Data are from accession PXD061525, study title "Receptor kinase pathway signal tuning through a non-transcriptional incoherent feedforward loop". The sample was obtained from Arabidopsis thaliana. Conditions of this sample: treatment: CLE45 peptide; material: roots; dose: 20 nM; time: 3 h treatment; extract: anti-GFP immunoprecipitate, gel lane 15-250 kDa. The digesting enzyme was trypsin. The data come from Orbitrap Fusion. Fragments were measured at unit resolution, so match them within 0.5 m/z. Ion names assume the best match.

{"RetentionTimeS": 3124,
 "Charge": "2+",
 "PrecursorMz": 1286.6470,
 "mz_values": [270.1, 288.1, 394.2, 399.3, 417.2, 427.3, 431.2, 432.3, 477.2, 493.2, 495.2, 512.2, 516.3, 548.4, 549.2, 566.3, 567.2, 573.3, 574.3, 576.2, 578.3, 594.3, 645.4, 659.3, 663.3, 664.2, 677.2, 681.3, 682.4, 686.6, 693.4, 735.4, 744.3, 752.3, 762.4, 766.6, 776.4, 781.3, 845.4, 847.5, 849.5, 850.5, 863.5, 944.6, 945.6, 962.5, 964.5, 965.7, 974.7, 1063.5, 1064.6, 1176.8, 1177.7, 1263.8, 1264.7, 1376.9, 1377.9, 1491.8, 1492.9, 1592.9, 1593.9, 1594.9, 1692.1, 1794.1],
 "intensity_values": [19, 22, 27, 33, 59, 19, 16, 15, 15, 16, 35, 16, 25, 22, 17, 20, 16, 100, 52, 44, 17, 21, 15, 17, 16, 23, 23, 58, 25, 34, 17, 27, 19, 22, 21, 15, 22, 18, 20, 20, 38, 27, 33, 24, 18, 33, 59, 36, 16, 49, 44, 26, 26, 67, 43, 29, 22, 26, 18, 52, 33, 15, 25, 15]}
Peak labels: [(573.3, "y6+"), (1263.8, "y12+"), (417.2, "y4+"), (964.5, "y9+"), (681.3, "b5+"), (1592.9, "y15+"), (1063.5, "b9-H2O+ or y10+"), (1264.7, "y12+ M+1"), (849.5, "y8+"), (965.7, "y9+ M+1"), (686.6, "y7+"), (962.5, "b8-H2O+"), (1593.9, "y15+ M+1"), (399.3, "y4-H2O+"), (863.5, "b7-H2O+"), (1376.9, "y13+"), (850.5, "y8+ M+1"), (1176.8, "y11+"), (1491.8, "y14+"), (682.4, "b5+ M+1"), (516.3, "y5+"), (752.3, "a6+"), (288.1, "b2+"), (1377.9, "y13+ M+1"), (548.4, "b4-H2O+"), (762.4, "b6-H2O+"), (566.3, "b4+"), (270.1, "b2-H2O+"), (1492.9, "y14+ M+1"), (663.3, "b5-H2O+")]
Ranking:
* WTYDDVTVTDISLVDYIGVQAAK (0.99)
Mods: none
Formula: C117H178N26O39
Error: +1.9 ppm
Matched intensity: 59%
Backbone bonds with an ion: 14 of 22
Taxon: Arabidopsis thaliana
Neutral mass: 2571.279 Da